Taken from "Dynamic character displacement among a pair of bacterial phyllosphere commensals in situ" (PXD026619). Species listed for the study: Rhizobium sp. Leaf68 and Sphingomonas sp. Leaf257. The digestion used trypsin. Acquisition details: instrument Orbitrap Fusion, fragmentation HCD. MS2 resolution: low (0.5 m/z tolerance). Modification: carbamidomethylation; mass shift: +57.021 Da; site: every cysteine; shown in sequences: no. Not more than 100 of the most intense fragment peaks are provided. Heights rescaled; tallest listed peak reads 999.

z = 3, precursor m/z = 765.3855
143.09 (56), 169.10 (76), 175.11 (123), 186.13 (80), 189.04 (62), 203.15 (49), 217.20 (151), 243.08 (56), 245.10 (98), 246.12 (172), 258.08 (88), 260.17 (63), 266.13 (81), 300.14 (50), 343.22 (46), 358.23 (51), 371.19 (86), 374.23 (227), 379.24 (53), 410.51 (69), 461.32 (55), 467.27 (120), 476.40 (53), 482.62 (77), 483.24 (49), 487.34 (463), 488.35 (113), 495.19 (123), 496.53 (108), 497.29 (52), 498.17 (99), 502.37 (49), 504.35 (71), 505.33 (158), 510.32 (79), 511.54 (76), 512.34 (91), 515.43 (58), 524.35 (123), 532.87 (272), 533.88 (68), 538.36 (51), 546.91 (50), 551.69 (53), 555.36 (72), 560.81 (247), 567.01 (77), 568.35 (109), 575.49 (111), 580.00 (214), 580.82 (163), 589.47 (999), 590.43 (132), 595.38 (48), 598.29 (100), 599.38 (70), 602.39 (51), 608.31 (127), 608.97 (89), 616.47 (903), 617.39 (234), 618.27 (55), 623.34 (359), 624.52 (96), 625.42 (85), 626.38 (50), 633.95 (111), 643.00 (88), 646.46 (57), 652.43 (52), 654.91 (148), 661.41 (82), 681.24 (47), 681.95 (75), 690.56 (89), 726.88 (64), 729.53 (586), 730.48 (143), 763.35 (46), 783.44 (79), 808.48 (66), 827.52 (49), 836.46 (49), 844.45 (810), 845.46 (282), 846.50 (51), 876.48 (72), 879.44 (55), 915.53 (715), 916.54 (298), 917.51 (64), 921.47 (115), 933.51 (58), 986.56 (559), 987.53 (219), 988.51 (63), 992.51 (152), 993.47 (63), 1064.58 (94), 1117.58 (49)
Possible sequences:
1) IMIHQPSGGAQGMAADIEIQAR (prob. 99%)
Theoretical neutral mass: 2293.1307 Da
Precursor error: +1.7 ppm
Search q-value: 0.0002
Stretches of unproven order: I1-M2, P6-G9
Peak labels: 175.11 y1, 217.20 a2, 245.10 b2, 246.12 y2, 358.23 b3, 374.23 y3, 467.27 a4, 487.34 y4, 488.35 y4 M+1, 495.19 b4, 560.81 b11²⁺, 589.47 b12²⁺, 595.38 a5, 616.47 y5, 617.39 y5 M+1, 623.34 b5, 624.52 b5 M+1, 643.00 y12-H2O²⁺, 654.91 b13²⁺, 690.56 b14²⁺, 729.53 y6, 730.48 y6 M+1, 783.44 b16²⁺, 844.45 y7, 845.46 y7 M+1, 915.53 y8, 916.54 y8 M+1, 921.47 b9, 986.56 y9, 987.53 y9 M+1, 992.51 b10, 993.47 b10 M+1, 1117.58 y10